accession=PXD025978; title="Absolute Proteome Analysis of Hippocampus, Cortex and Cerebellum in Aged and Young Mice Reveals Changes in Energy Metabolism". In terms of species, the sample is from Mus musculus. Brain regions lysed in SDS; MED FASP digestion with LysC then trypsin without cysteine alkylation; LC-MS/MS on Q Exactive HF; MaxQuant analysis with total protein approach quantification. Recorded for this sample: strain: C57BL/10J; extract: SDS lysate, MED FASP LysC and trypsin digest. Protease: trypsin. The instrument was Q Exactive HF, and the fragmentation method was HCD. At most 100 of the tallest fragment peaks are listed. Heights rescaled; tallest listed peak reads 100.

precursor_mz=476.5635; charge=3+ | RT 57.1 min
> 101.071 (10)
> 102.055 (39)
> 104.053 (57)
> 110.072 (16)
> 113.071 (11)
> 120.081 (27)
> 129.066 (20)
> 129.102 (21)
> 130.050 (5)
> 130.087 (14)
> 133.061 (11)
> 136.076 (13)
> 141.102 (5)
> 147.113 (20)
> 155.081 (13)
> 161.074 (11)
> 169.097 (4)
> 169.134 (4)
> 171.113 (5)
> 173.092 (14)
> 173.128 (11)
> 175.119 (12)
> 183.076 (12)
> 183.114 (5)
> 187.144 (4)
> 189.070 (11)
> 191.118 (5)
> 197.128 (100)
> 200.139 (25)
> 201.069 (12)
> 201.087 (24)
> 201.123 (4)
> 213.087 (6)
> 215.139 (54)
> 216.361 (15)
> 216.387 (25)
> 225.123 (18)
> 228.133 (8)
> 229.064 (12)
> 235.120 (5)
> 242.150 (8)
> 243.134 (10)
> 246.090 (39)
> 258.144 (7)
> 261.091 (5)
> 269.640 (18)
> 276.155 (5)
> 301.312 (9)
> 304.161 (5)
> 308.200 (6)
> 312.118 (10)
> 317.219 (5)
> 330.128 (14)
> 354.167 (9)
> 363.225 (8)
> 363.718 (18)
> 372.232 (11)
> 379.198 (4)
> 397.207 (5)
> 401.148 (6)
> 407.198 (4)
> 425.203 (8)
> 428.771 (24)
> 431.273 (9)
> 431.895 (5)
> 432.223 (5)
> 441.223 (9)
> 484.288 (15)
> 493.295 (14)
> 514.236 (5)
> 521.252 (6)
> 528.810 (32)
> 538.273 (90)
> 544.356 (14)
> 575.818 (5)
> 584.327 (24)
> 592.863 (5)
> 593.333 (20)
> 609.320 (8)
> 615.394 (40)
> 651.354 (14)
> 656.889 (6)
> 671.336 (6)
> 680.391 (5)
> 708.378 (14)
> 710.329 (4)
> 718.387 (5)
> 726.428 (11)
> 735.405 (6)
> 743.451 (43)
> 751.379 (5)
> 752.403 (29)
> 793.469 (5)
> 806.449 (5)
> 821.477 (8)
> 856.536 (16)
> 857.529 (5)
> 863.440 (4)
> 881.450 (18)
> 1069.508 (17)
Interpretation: MNIGMETLPHER
How sure: 99%
Could also be: none found
Precursor error: -0.7 ppm; Bonds covered: 9 of 11; Neutral mass: 1426.669 Da; Order not fixed by the main ion series: M1-N2, G4-M5
Interpreted peaks:
y_1 175.119
y_2 304.161
y_3 441.223
y_4 538.273
y_4^2 269.640
y_5 651.354
y_6 752.403
y_7 881.450
y_9 1069.508
b_2 246.090
y_4-NH3 521.252
y_7-H2O 863.440
y_7-H2O^2 432.223
b_2-NH3 229.064
immonium E 102.055
immonium M 104.053
immonium H 110.072
Probably mixed in: EIEAEIQALRQK, charge 3, m/z 476.60; its peaks: y_1 147.113, b_2 243.134, y_3 431.273, y_4 544.356, y_5 615.394, y_6 743.451, y_7 856.536